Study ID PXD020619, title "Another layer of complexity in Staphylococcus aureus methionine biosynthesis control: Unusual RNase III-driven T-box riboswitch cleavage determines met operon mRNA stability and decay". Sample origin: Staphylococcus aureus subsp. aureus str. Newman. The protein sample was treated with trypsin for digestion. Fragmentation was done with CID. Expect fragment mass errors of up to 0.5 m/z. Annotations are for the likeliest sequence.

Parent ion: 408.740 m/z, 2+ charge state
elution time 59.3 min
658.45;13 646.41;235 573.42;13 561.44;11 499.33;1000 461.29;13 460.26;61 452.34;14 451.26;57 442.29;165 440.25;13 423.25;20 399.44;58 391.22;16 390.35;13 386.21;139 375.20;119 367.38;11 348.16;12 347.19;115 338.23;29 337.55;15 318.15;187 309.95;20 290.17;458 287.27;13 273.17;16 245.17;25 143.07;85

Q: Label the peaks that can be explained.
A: y4 442.29; y5 499.33; y6 646.41; b2 318.15; b3 375.20; a1 143.07; a2 290.17; a3 347.19

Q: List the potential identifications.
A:
  (+57.02)-IFGPVAR - 0.85